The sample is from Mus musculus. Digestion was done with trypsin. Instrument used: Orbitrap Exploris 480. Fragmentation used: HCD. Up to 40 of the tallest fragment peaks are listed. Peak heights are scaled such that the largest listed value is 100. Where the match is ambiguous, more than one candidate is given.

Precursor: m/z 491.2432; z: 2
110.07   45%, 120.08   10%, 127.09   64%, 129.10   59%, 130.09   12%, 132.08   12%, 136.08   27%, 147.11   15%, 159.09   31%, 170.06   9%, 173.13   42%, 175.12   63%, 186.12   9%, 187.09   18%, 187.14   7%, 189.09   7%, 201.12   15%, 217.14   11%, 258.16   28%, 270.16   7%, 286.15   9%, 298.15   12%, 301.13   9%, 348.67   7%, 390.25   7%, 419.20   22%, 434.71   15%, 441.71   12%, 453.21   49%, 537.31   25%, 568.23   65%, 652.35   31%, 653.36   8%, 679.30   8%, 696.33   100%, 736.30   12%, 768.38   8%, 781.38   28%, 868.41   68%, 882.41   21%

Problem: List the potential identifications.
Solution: VWKDYDR, 99%

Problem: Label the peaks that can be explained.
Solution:
immonium Y 136.08
immonium W 159.09
y1 175.12
a2 258.16
b2 286.15
y5++ 348.67
y6++ 441.71
y3 453.21
y4 568.23
y5-NH3 679.30
y5 696.33
y6 882.41

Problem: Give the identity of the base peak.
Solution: The ion y5 gives the peak at m/z 696.33; it corresponds to the last 5 residues (KDYDR), charge 1+.

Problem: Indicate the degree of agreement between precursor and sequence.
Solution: m/z (calc) = 491.2431; error = +0.3 ppm.

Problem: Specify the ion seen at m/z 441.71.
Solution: Ion: y6++. m/z: 441.71. Corresponds to the last 6 residues (WKDYDR), charge 2+.